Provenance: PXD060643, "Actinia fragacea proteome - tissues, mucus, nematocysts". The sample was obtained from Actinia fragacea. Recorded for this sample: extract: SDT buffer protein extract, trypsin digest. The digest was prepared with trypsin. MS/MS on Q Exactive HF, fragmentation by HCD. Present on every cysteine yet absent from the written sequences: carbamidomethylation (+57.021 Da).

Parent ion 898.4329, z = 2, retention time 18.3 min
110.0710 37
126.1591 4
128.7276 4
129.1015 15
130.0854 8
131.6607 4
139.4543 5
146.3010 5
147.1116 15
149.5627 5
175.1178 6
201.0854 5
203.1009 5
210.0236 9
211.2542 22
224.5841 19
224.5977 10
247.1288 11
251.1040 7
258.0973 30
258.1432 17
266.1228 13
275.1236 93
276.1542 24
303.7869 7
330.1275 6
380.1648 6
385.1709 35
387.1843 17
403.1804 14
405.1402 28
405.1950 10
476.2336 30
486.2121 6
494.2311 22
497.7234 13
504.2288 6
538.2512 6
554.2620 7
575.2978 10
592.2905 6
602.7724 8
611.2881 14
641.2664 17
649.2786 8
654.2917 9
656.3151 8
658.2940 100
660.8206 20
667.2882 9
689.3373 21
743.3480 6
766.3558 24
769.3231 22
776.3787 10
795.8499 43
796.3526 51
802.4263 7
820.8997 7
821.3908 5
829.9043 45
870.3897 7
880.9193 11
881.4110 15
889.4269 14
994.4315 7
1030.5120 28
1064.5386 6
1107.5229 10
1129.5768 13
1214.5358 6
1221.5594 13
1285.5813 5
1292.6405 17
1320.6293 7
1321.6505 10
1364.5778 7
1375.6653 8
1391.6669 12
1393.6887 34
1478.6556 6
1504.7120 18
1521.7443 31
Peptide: HHQTYVNNLNVAEEK (confident)
Modifications: none; Mass error: -7.6 ppm; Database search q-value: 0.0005; Precursor neutral mass: 1794.851 Da; Residues the ladder does not order: none
Fragment annotation: 147.1116 = y1, 276.1542 = y2, 405.1950 = y3, 476.2336 = y4, 575.2978 = y5, 689.3373 = y6, 802.4263 = y7, 1030.5120 = y9, 1129.5768 = y10, 1292.6405 = y11, 1393.6887 = y12, 1521.7443 = y13, 829.9043 = y14^2, 275.1236 = b2, 403.1804 = b3, 504.2288 = b4, 667.2882 = b5, 766.3558 = b6, 994.4315 = b8, 497.7234 = b8^2, 1107.5229 = b9, 554.2620 = b9^2, 1221.5594 = b10, 611.2881 = b10^2, 1320.6293 = b11, 660.8206 = b11^2, 1391.6669 = b12, 129.1015 = y1-18, 130.0854 = y1-17, 258.1432 = y2-18, 387.1843 = y3-18, 1375.6653 = y12-18, 1504.7120 = y13-17, 820.8997 = y14-18^2, 821.3908 = y14-17^2, 385.1709 = b3-18, 486.2121 = b4-18, 649.2786 = b5-18, 602.7724 = b10-17^2, 247.1288 = a2, 889.4269 = precursor-18^2, 201.0854 = internal-AE, 266.1228 = internal-HQ, 330.1275 = internal-AEE, 110.0710 = imm(H)